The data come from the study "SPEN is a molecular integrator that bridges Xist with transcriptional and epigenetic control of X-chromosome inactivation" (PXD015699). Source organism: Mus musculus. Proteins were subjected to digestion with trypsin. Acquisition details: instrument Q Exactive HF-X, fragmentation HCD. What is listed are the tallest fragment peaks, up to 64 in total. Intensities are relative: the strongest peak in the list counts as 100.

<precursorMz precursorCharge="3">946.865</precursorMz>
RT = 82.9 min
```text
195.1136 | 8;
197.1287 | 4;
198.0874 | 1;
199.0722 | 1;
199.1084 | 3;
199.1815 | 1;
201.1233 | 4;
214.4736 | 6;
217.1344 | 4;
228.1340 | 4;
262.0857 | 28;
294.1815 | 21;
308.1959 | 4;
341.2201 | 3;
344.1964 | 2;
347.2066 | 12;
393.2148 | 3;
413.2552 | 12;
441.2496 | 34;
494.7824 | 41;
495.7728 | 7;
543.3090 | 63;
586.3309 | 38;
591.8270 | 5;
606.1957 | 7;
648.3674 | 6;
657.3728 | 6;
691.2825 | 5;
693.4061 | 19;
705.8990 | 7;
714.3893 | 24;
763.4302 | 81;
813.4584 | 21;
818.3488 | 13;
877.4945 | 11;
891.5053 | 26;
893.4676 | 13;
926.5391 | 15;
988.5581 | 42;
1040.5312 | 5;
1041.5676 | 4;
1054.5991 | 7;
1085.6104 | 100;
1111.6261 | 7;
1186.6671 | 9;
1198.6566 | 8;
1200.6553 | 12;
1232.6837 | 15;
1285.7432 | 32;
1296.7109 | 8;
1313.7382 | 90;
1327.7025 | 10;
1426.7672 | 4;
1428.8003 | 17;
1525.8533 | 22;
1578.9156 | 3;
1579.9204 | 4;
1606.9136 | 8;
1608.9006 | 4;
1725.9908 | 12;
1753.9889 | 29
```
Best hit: QGPPRPPYPPLLPPVFPPPTPPPQVR (fairly high, 90%)
Mods: none; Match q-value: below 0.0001; Measured neutral mass: 2837.573 Da; Order not fixed by the main ion series: Q1-Y8, P9-L11, P14-V15, P19-T20, P21-R26
Assigned peaks: 693.41 [y6], 347.21 [y6^2], 891.51 [y8], 988.56 [y9], 494.78 [y9^2], 1085.61 [y10], 543.31 [y10^2], 1232.68 [y11], 1428.80 [y13], 1525.85 [y14], 763.43 [y14^2], 893.47 [b8], 1200.66 [b11], 1313.74 [b12], 657.37 [b12^2], 705.90 [b13^2], 1606.91 [b15], 1753.99 [b16], 877.49 [b16^2], 591.83 [b11-18^2], 1296.71 [b12-17], 648.37 [b12-18^2], 1285.74 [a12], 1578.92 [a15], 1725.99 [a16], 195.11 [internal PP], 197.13 [internal PV], 199.11 [internal PT], 228.13 [internal QV], 294.18 [internal PPV], 308.20 [internal PPL], 344.20 [internal PVF], 393.21 [internal PPPT], 441.25 [internal PPVF], 1579.92 [a15 iso1]